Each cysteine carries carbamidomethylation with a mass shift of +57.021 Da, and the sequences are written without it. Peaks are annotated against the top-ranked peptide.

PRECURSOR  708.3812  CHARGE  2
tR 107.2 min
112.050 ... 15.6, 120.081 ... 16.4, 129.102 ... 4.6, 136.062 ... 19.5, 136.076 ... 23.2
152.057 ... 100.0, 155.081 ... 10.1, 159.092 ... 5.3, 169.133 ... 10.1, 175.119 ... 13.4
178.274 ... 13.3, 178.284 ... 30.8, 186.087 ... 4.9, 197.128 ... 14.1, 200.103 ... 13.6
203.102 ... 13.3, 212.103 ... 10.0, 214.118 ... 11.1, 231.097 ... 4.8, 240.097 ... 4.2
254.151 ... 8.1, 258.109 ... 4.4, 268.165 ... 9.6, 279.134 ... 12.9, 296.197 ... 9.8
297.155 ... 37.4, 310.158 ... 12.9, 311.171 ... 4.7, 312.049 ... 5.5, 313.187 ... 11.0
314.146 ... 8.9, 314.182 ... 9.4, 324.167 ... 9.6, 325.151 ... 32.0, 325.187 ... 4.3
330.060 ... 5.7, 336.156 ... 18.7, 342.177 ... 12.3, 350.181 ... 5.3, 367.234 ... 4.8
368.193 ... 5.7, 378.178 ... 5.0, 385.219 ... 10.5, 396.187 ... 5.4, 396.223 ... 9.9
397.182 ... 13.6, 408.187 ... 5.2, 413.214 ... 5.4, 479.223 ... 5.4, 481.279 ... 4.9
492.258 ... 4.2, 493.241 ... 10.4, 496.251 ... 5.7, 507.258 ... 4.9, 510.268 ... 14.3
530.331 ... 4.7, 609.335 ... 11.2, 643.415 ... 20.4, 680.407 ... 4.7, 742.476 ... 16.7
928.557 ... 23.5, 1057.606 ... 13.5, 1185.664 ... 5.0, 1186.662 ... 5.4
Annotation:
175.12,y1 +R
530.33,y4 +EIL
643.42,y5 +L
742.48,y6 +V
928.56,y7 +W
1057.61,y8 +E
1185.66,y9 +Q
231.10,b2 +TE
203.10,a2
159.09,immonium W
1186.66,y9 iso1
Hits:
* TEQEWVLEILR (99%)
Theoretical neutral mass: 1414.7456 Da
Mass error: +1.6 ppm
Matched intensity: 16%
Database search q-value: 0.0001
Organism: Mus musculus
Measured neutral mass: 1414.748 Da
Stretches of unproven order: T1-E2, E8-L10

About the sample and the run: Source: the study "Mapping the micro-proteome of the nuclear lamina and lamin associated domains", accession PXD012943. Biological source: Mus musculus. Peptides were generated by digestion with trypsin. Instrument: LTQ Orbitrap, HCD.